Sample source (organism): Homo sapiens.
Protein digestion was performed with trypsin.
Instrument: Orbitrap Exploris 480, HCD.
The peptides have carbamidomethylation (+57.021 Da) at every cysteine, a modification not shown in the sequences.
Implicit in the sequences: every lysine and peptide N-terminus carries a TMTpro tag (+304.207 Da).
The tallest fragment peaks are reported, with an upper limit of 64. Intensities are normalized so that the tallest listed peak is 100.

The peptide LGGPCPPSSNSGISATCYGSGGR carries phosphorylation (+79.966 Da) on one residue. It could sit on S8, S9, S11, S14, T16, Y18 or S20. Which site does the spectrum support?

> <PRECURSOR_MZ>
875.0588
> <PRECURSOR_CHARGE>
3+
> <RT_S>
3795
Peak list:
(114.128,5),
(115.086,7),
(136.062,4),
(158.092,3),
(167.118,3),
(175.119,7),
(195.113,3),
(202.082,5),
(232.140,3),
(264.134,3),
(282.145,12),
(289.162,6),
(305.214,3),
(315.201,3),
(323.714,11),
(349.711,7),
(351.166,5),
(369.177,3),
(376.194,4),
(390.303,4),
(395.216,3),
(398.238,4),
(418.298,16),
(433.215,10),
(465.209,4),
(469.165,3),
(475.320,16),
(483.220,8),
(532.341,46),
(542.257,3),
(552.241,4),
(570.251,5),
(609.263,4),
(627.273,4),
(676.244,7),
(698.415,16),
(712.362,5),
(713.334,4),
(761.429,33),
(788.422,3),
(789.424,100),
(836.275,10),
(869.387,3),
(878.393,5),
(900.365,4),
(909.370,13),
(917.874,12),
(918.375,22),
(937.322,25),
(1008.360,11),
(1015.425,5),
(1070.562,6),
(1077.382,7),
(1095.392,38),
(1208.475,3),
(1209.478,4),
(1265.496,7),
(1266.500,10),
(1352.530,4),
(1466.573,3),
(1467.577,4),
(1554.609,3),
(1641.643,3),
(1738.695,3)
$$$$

The site is Y18: LGGPCPPSSNSGISATCY[+79.9663]GSGGR. Placement on Y18 fits y6 at 676.244 and y7 at 836.275; placement on T16 does not. The signal assigned to y4 at 376.194 and y5 at 433.215 is compatible with Y18 and not with S20. The evidence from y7 at 836.275, y8 at 937.322 and y9 at 1008.360 fits Y18 and not S14.

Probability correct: 99%
Ion assignments: 175.119 y1 | 232.140 y2 | 289.162 y3 | 376.194 y4 | 433.215 y5 | 676.244 y6 | 836.275 y7 | 937.322 y8 | 469.165 y8++ | 1008.360 y9 | 1095.392 y10 | 1208.475 y11 | 1265.496 y12 | 1352.530 y13 | 1466.573 y14 | 917.874 y18++ | 418.298 b1 | 475.320 b2 | 532.341 b3 | 789.424 b5 | 1070.562 b8 | 158.092 y1-NH3 | 1077.382 y10-H2O | 390.303 a1 | 761.429 a5 | 869.387 p-NH3+++ | 167.118 int(PP-CO) | 195.113 int(PP) | 202.082 int(SN) | 264.134 int(PPS-H2O) | 282.145 int(PPS) | 369.177 int(PPSS) | 483.220 int(PPSSN) | 570.251 int(PPSSNS) | 305.214 cleaved tag | 918.375 y18++ 13C | 1209.478 y11 13C | 1266.500 y12 13C | 1467.577 y14 13C